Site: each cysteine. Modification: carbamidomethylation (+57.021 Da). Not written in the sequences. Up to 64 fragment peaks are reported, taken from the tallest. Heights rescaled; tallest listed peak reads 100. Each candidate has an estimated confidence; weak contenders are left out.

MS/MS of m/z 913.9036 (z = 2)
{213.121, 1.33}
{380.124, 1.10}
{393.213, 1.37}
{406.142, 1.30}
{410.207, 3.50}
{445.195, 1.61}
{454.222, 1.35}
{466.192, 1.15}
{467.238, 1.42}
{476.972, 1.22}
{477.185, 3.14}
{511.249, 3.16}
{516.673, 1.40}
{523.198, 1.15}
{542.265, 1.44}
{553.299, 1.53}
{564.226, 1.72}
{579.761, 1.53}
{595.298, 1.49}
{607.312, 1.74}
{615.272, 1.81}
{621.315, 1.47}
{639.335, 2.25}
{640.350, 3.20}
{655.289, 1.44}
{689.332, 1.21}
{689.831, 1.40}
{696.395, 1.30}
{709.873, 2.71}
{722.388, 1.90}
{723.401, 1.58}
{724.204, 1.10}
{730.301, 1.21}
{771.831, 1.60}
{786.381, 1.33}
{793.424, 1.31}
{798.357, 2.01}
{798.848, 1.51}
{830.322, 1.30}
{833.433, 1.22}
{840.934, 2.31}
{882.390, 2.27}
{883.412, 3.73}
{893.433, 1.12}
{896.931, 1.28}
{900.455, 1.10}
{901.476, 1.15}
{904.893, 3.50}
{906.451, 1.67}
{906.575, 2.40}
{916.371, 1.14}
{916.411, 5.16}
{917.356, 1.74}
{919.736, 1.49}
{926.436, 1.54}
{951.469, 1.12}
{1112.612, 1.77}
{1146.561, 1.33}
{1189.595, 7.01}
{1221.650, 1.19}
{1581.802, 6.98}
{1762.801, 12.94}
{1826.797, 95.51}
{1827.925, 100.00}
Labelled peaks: 722.39 (y6) | 380.12 (b3) | 730.30 (b7) | 833.43 (y7-H2O) | 904.89 (parent-H2O++) | 1826.80 (parent)
Plausible peptides:
  TMM[+15.9949]AAAHMDEIGFMVR [45%]
  TM[+15.9949]MAAAHMDEIGFMVR [15%]
These differ only in where the modification sits.
Measured neutral mass: 1825.793 Da

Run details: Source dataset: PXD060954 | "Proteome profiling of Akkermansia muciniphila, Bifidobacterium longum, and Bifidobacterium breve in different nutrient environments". Species of origin: Akkermansia muciniphila ATCC BAA-835. Experimental condition: strain: ATCC BAA-835; treatment: monoculture; medium: BHI base medium; material: cell pellet; time: 24 h. The peptides come from proteins digested with trypsin. The peptides were measured on timsTOF Pro.